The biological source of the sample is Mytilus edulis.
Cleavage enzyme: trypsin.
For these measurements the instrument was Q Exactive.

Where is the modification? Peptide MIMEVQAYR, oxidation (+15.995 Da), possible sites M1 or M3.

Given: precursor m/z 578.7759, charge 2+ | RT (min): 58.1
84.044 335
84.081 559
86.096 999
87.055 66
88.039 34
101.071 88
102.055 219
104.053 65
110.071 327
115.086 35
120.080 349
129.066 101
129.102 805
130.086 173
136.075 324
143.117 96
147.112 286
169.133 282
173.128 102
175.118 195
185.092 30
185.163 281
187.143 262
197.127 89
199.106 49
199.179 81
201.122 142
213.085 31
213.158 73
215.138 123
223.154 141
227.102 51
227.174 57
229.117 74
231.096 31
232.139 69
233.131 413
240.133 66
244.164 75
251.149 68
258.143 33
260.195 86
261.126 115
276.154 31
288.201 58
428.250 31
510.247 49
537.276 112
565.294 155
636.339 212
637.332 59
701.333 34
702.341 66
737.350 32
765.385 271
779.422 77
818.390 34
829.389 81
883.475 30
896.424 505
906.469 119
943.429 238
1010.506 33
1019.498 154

The peptide is M(ox)IMEVQAYR, with the modification on M1. Take b2 at 261.126 and y7 at 896.424: this evidence fits M1 and not M3.

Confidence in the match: 99%
Matched peaks:
175.118 → y1
537.276 → y4
636.339 → y5
765.385 → y6
896.424 → y7
261.126 → b2
197.127 → b2-CH4SO
233.131 → a2
84.044 → imm. E-H2O
86.096 → imm. L/I
101.071 → imm. Q
102.055 → imm. E
104.053 → imm. M
136.075 → imm. Y